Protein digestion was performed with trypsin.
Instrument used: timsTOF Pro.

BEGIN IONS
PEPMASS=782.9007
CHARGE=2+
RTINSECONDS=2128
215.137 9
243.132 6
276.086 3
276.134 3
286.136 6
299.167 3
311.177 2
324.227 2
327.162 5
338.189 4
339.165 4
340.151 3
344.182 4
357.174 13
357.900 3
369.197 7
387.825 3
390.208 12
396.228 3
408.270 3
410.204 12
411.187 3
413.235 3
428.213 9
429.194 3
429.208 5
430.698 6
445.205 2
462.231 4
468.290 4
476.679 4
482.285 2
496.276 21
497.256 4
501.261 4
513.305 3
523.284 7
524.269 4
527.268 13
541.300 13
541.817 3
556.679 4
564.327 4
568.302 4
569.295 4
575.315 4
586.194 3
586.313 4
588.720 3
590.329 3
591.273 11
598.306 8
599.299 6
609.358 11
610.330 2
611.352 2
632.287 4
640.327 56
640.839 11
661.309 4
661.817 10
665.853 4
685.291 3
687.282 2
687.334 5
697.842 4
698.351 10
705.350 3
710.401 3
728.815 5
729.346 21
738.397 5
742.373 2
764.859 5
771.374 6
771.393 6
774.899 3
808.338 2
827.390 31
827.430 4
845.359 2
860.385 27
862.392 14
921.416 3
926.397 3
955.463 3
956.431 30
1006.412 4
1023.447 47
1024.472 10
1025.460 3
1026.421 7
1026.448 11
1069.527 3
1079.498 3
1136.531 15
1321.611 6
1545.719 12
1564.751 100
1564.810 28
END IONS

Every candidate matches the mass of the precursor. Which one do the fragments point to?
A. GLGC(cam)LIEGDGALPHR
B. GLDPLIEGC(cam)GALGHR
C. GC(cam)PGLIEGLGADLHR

The answer is B, GLDPLIEGC(cam)GALGHR.

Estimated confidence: 99%
Ions assigned: 286.136 is b3 | 324.227 is PLI internal | 369.197 is y3 | 413.235 is LIEG internal | 482.285 is y4 | 496.276 is b5 | 609.358 is b6 | 610.330 is y6 | 640.327 is y12^2 | 697.842 is y13^2 | 710.401 is a7 | 738.397 is b7 | 827.390 is y8 | 955.463 is b9 | 956.431 is y9 | 1069.527 is y10
Probably mixed in: EINAIYMMAHSGAR/2 at m/z 782.38, with 243.132 is b2 | 357.174 is b3 | 390.208 is y4 | 428.213 is b4 | 527.268 is y5 | 598.306 is y6 | 729.346 is y7 | 860.385 is y8 | 1023.447 is y9 | 1136.531 is y10 | 1321.611 is y12